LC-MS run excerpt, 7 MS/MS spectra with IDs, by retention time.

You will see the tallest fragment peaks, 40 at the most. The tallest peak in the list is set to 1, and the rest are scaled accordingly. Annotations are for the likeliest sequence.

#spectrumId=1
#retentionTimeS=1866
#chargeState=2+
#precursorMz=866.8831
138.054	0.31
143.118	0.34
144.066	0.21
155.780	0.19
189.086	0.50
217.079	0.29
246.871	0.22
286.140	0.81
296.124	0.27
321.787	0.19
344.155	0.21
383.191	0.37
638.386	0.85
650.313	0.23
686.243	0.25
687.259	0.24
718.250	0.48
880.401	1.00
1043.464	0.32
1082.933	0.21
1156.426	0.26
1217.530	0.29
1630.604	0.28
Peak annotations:
880.401	y8
286.140	b3
143.118	a2
1043.464	y9
1217.530	y11
Assignment: GIDTESSYPYTAEDGK 90%
Share of listed intensity explained: 33%

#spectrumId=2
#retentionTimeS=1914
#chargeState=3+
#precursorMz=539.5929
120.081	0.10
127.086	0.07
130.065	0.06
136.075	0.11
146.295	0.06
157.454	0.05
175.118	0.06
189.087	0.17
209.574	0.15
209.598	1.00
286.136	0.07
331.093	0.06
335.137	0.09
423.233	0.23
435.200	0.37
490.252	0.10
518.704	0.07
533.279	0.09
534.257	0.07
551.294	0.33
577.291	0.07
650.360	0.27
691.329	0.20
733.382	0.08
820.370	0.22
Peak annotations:
551.294	y4
650.360	y5
423.233	y3
820.370	b6
691.329	b5
120.081	Imm-F
490.252	b3
533.279	y4-H2O
577.291	b4
175.118	y1
Assignment: RFWSNEM[Oxidation]VQTFR 99%
Share of listed intensity explained: 40%

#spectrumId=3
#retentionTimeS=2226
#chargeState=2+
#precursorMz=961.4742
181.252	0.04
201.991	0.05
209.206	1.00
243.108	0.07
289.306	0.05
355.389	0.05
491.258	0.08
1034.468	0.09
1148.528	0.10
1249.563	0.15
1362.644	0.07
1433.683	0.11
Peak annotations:
1249.563	y12
1433.683	y14
1148.528	y11
1034.468	y10
491.258	y4
1362.644	y13
243.108	b3
Assignment: GNAFVALTNGGSNEVQTSR 90%
Share of listed intensity explained: 36%

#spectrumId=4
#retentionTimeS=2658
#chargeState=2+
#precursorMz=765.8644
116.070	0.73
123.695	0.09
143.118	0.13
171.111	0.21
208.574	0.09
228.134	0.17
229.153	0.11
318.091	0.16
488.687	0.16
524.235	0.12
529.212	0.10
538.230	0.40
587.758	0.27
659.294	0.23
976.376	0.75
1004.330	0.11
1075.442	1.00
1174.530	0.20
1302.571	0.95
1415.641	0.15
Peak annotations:
1075.442	b10
1302.571	b13
976.376	b9
116.070	y1
538.230	b10²⁺
587.758	b11²⁺
659.294	b6
171.111	int. GI
1174.530	b11
228.134	int. VAG
488.687	b9²⁺
318.091	int. SDD
1415.641	b14
143.118	int. GI-CO
229.153	y2
529.212	b10-H2O²⁺
Assignment: RGDC[Carbamidomethyl]GISDDVVAGLP 90%
Share of listed intensity explained: 93%

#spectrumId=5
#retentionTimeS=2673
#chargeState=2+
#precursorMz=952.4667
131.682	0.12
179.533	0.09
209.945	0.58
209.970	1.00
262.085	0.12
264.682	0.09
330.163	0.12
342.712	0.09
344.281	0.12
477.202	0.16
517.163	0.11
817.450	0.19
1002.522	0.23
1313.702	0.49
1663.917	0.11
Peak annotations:
1313.702	y13
1002.522	y10
817.450	y8
477.202	b4
330.163	b3
Assignment: TDLM[Oxidation]NPDVNAAC[Carbamidomethyl]AAAILK 90%
Share of listed intensity explained: 33%

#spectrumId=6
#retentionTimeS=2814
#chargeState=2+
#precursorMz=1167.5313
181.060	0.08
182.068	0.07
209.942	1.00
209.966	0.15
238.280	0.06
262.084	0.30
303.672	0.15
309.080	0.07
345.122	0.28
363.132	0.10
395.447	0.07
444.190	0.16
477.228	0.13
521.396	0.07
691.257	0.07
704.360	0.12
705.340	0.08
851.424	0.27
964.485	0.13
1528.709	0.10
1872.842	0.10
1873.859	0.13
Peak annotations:
262.084	b2
345.122	b3-H2O
851.424	y7
444.190	b4-H2O
1873.859	y16+i
477.228	y4
704.360	y6
1872.842	y16
363.132	b3
1528.709	y13
Assignment: NM[Oxidation]TVTQDDNTSFIFNLNSEK 90%
Share of listed intensity explained: 46%

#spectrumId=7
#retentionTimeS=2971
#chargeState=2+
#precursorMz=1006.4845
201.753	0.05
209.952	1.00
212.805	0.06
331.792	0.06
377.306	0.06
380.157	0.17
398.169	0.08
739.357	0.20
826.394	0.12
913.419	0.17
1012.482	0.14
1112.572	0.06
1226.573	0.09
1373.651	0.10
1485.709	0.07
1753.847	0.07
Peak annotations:
739.357	y7
913.419	y9
380.157	b3-H2O
1012.482	y10
826.394	y8
1373.651	y13
1226.573	y12
398.169	b3
Assignment: YSFIQFDVVSSPSSSAYK 90%
Share of listed intensity explained: 43%

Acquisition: The analysed material came from Dictyostelium discoideum. Sample details: material: culture supernatant (secretome); treatment: starvation; time: 6 h; medium: phosphate buffer-sorbitol with 100 µM CaCl2. Digestion was done with trypsin. Mass spectrometer: Q Exactive.